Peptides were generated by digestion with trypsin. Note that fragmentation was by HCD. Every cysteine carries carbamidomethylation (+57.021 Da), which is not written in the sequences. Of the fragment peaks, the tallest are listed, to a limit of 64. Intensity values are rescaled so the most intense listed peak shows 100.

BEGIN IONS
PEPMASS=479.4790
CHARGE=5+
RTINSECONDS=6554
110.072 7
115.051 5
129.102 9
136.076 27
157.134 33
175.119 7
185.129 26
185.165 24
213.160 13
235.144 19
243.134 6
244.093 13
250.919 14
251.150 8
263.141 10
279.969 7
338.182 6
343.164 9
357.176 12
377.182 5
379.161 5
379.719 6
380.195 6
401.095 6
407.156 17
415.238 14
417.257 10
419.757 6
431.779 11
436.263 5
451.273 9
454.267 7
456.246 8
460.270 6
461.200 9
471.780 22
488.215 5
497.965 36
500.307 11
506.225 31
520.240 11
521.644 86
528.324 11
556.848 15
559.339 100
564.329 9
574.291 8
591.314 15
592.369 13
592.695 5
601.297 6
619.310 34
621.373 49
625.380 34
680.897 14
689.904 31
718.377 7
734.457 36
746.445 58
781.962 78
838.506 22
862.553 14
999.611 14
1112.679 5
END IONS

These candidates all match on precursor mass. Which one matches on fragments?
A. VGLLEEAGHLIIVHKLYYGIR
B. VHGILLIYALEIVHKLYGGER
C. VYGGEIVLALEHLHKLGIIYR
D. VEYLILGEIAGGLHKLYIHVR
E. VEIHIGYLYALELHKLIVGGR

C fits best. For the b and y ions, the match counts are 2 for A, 1 for B, 24 for C, 1 for D and 1 for E.

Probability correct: 99%
Peak identities:
175.119 y1
338.182 y2
621.373 y5
734.457 y6
862.553 y7
431.779 y7^2
999.611 y8
500.307 y8^2
556.848 y9^2
625.380 y10^2
417.257 y10^3
689.904 y11^2
460.270 y11^3
746.445 y12^2
497.965 y12^3
781.962 y13^2
521.644 y13^3
838.506 y14^2
559.339 y14^3
263.141 b2
377.182 b4
506.225 b5
619.310 b6
718.377 b7
680.897 y11-H2O^2
488.215 b5-H2O
601.297 b6-H2O
235.144 a2
591.314 a6
115.051 int(GG)
157.134 int(LA-CO)
185.129 int(LA)
185.165 int(IV-CO)
213.160 int(IV)
243.134 int(EI)
244.093 int(GGE)
251.150 int(HL)
357.176 int(GGEI)
380.195 int(LEH)
407.156 int(YGGE)
110.072 immonium H
136.076 immonium Y